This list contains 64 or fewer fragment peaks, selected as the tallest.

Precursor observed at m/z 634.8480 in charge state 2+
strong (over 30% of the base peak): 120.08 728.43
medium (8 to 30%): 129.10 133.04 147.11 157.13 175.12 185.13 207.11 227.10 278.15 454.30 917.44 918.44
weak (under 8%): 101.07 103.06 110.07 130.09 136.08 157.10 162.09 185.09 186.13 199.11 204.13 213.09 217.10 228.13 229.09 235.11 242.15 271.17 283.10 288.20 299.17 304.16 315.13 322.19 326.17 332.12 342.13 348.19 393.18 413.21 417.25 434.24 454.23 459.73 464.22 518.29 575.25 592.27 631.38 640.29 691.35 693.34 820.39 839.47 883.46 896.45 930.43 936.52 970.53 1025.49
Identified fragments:
| m/z | ion |
|---|---|
| 175.12 | y1 |
| 304.16 | y2 |
| 417.25 | y3 |
| 518.29 | y4 |
| 631.38 | y5 |
| 728.43 | y6 |
| 970.53 | y8 |
| 185.13 | b2 |
| 299.17 | b3 |
| 413.21 | b4 |
| 839.47 | y7-NH3 |
| 157.13 | a2 |
| 271.17 | a3 |
| 101.07 | Q immonium |
Sequences that fit:
1. LANNQPLTIER (prob. 0.99)
Mods: none
Elemental formula: C54H93N17O18
Calculated mass: 1267.6884 Da
Bond coverage: 9 of 10
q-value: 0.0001
Protein: RNA processing factor 1 (NCU00404, Q7RYQ6)
Species: Neurospora crassa
Observed mass: 1267.681 Da
Order not shown by the fragments: L1-A2

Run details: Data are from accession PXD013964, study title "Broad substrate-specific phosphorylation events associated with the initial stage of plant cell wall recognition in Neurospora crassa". The sample under study is from Neurospora crassa. Recorded for this sample: strain: FGSC 2489; genotype: wild type; medium: Vogel's salts, pre-grown on 2% sucrose; treatment: glucomannodextrins; dose: 2 mM; time: 2 minute. Protease for the digest: trypsin. Data were collected on Q Exactive.